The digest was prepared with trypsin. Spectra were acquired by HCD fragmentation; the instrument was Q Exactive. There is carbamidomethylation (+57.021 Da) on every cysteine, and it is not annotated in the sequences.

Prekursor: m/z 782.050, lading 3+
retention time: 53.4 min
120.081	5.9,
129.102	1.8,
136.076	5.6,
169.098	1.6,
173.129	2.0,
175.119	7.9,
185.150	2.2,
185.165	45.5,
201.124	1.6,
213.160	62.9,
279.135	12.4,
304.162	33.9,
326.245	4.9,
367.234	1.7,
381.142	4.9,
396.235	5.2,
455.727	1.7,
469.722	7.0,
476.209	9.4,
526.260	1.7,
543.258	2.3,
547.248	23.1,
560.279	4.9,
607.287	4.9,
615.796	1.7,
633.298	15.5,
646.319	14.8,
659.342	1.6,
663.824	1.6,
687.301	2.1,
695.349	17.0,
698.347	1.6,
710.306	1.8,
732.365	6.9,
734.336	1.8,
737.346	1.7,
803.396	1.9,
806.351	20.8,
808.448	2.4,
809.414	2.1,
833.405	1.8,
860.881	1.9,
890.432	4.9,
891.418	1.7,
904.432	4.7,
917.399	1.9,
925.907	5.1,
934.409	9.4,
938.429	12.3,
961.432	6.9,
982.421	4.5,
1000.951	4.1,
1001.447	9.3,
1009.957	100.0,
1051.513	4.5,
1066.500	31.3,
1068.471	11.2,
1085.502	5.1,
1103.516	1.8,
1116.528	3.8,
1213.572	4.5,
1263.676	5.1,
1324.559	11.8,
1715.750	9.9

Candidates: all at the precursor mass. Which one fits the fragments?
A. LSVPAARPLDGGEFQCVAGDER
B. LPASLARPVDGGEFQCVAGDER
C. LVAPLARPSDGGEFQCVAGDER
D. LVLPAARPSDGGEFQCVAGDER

Answer: D

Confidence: 99%
What each peak is:
m/z 120.081: imm. F
m/z 169.098: internal PA
m/z 175.119: y1
m/z 185.165: a2
m/z 213.160: b2
m/z 304.162: y2
m/z 326.245: b3
m/z 396.235: internal PAAR
m/z 476.209: y4
m/z 547.248: y5
m/z 646.319: y6
m/z 806.351: y7
m/z 917.399: y17-17^2
m/z 925.907: y17^2
m/z 934.409: y8
m/z 961.432: y18^2
m/z 1000.951: y19-18^2
m/z 1001.447: y19-17^2
m/z 1009.957: y19^2
m/z 1066.500: y20^2
m/z 1263.676: b13
m/z 1324.559: y12